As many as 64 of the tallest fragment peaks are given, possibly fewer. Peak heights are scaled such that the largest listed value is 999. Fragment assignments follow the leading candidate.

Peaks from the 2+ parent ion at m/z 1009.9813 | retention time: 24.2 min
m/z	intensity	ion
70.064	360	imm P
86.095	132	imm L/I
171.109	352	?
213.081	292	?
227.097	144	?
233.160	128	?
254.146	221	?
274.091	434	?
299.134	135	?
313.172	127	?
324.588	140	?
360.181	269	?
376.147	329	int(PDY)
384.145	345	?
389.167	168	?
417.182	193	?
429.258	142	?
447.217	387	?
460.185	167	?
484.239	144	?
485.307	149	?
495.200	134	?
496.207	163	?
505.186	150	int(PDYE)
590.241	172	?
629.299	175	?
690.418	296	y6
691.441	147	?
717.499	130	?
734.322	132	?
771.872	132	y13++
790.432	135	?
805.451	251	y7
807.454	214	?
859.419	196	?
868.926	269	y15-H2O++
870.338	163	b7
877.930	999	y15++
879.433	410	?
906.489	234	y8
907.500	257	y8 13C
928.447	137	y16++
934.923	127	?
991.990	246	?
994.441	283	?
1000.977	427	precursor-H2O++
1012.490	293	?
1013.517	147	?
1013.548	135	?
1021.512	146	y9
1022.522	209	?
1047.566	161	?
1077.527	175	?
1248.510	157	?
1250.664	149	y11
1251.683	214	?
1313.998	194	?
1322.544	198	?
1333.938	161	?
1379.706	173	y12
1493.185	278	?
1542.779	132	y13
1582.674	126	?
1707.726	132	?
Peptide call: YTPDYETKDTDILAAFR 99%
Monoisotopic mass: 2017.9633 Da
Error: -7.5 ppm
Explained intensity: 34%
Backbone bonds with an ion: 10 of 16
Protein match: Ribulose bisphosphate carboxylase large chain (rbcL, A0A6H0EIT5)
Location: 25-41
Measured neutral mass: 2017.948 Da
Peptide ends: one end was not made by the enzyme
Residues the ladder does not order: P3-D4, I12-R17

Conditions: Protease for the digest: trypsin. The mass spectrometer used for acquisition was 6540 Q-TOF LC/MS.